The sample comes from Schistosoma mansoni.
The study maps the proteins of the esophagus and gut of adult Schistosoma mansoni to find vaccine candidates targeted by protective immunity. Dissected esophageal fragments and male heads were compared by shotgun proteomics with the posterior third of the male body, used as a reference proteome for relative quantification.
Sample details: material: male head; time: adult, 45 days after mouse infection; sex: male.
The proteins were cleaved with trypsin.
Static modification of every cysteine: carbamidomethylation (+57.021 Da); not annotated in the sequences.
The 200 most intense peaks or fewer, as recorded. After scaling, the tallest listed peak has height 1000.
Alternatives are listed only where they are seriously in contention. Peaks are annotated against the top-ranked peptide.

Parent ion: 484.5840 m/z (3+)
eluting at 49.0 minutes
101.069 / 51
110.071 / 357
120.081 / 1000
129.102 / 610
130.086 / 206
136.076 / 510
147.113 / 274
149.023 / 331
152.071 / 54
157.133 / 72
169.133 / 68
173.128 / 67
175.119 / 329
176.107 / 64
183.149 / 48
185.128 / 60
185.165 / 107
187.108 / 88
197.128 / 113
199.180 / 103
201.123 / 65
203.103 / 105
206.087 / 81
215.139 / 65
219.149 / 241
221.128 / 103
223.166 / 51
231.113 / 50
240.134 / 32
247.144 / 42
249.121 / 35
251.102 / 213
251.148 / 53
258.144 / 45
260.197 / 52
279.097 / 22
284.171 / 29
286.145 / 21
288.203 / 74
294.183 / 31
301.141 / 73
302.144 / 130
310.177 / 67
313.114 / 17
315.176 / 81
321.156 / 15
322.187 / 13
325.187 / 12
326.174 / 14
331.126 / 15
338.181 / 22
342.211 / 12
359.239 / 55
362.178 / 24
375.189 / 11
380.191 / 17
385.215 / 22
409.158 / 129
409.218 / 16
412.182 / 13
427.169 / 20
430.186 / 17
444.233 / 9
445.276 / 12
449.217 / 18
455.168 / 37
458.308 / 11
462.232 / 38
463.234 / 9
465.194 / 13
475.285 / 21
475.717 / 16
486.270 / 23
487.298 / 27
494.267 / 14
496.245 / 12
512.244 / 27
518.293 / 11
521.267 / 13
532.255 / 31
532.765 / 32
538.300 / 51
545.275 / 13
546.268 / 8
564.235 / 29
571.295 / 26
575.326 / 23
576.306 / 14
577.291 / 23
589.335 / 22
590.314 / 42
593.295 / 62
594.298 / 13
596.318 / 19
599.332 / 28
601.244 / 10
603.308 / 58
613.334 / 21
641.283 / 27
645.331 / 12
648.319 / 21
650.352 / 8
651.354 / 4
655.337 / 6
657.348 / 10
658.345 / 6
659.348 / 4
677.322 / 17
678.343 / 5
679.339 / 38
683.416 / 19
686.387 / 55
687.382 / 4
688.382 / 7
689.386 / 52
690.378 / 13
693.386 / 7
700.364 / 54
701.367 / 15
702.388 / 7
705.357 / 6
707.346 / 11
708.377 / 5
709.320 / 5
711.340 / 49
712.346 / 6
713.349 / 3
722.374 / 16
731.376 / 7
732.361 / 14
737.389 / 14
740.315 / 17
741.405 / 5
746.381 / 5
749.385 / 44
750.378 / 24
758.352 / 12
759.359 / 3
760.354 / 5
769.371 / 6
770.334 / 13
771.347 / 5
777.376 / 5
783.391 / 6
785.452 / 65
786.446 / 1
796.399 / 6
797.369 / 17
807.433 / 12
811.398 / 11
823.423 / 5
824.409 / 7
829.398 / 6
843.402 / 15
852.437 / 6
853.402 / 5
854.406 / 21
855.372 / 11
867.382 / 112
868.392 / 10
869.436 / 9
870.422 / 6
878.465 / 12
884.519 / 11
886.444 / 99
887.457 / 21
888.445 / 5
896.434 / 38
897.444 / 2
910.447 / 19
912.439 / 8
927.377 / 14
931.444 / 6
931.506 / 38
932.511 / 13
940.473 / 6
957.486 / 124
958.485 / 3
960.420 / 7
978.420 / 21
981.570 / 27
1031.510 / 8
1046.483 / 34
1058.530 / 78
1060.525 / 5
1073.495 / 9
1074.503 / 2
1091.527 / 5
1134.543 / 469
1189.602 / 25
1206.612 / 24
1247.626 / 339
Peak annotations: immonium F 120.081; y1-H2O 129.102; immonium Y 136.076; immonium H 110.071; y1 147.113; a2 219.149; y1-NH3 130.086; y8 957.486; y7 886.444; y9 1058.530; y2 310.177; y5 593.295; y10(2+) 603.308; y6 749.385; b2 247.144; y6-NH3 732.361; y9-NH3(2+) 521.267; y5 M+1 594.298; y4 496.245; y7-NH3 869.436; y6-H2O 731.376; y8-NH3 940.473; y8 M+1 958.485
Peptide candidates:
1. FVFTAHRPGEYK (99%)
Elemental formula: C69H98N18O17
Precursor mass error: -3.8 ppm
Share of listed intensity explained: 38%
Backbone bonds with an ion: 9 of 11
From protein: Putative transmembrane transport protein (G4V9Y3)
Position in protein: 86-97
Observed mass: 1450.730 Da
Stretches of unproven order: F1-V2, G9-E10